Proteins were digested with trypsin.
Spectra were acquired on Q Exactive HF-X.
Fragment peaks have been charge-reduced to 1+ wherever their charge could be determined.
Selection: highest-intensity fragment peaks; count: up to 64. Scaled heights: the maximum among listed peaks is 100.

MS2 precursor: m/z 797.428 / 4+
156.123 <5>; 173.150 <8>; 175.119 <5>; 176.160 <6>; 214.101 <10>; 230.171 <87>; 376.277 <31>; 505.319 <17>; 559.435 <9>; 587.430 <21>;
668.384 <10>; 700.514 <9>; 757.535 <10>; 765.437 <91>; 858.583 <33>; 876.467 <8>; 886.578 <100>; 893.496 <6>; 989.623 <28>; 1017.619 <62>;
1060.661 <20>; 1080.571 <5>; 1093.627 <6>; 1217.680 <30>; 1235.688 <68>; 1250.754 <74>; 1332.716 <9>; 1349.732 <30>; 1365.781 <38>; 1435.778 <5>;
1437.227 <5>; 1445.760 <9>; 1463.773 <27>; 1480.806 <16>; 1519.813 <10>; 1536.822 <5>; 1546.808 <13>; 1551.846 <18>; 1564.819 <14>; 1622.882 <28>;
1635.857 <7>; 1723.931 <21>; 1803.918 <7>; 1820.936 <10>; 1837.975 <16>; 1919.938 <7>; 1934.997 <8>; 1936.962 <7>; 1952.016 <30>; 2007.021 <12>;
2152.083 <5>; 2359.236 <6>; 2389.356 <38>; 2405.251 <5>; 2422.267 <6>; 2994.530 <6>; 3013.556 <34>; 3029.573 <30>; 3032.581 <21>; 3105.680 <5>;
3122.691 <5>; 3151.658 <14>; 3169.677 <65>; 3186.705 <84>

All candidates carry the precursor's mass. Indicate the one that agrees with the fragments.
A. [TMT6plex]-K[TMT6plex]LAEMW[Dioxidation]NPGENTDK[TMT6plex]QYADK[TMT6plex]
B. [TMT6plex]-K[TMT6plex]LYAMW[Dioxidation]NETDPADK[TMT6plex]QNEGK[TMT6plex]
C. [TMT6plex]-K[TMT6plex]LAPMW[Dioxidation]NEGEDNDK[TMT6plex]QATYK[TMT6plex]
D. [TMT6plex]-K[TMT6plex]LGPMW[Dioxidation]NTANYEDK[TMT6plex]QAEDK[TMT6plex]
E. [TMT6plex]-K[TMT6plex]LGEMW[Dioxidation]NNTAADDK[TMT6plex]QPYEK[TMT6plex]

Select E ([TMT6plex]-K[TMT6plex]LGEMW[Dioxidation]NNTAADDK[TMT6plex]QPYEK[TMT6plex]). How many b and y ions does each candidate match? 3 for A, 3 for B, 3 for C, 4 for D and 25 for E.

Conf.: fairly high, 90%
Annotation: tag ion at 230.171, y1 at 376.277, y2 at 505.319, a1 at 559.435, b1 at 587.430, y3 at 668.384, b2 at 700.514, b3 at 757.535, y4 at 765.437, a4 at 858.583, y5-NH3 at 876.467, b4 at 886.578, y5 at 893.496, a5 at 989.623, b5 at 1017.619, b6-H2O at 1217.680, b6 at 1235.688, y6 at 1250.754, b7-NH3 at 1332.716, b7 at 1349.732, y7 at 1365.781, a8 at 1435.778, b8-H2O at 1445.760, b8 at 1463.773, y8 at 1480.806, a9 at 1536.822, b9-H2O at 1546.808, y9 at 1551.846, b9 at 1564.819, y10 at 1622.882, b10 at 1635.857, y11 at 1723.931, b12-H2O at 1803.918, y12-NH3 at 1820.936, y12 at 1837.975, b13-NH3 at 1919.938, y13-NH3 at 1934.997, b13 at 1936.962, y13 at 1952.016, y14-H2O at 2152.083, b15-NH3 at 2405.251, b15 at 2422.267, p at 3186.705